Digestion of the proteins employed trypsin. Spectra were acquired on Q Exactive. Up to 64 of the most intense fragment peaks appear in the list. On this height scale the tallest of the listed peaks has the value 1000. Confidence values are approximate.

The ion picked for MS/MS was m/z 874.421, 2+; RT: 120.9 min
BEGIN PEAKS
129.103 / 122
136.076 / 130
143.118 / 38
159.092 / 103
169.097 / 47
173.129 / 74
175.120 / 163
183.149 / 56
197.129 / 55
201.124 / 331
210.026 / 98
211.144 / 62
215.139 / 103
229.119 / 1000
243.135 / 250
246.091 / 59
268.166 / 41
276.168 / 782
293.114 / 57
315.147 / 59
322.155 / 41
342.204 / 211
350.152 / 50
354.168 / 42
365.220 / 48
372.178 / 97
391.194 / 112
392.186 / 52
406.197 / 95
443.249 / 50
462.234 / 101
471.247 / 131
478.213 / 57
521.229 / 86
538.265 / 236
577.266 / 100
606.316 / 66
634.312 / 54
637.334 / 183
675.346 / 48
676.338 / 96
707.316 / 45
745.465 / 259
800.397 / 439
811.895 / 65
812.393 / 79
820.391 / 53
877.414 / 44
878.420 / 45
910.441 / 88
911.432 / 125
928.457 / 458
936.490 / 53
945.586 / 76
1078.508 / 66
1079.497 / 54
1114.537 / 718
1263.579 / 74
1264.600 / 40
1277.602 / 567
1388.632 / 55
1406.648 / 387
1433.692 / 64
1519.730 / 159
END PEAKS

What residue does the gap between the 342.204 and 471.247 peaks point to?
Here the gap is 129.043, a match for glutamate (E) with its residue mass of 129.043.

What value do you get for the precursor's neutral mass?
Computed: 1746.827 Da. Method: (m/z − 1.00728) × 2.

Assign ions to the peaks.
229.12	b2+
276.17	y2+
1114.54	y8+
1277.60	y9+
928.46	y7+
800.40	y6+
1406.65	y10+
201.12	a2+
243.14	internal EI
538.27	y4+
342.20	b3+
637.33	y5+
175.12	y1+
1519.73	y11+
471.25	b4+
136.08	imm(Y)
911.43	y7-NH3+
391.19	y3+
159.09	imm(W)
215.14	internal EI-CO
372.18	internal EIE
406.20	internal IEY
910.44	y7-H2O+
606.32	a5+
315.15	internal WQ
293.11	internal EY
478.21	internal YWQ
1388.63	y10-H2O+
634.31	b5+
820.39	b6+
392.19	y6-NH3++
350.15	internal YW
443.25	a4+
354.17	internal EIE-H2O
322.16	internal YW-CO

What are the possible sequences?
#1 VEIEYWQYVFDTR - confident, 99%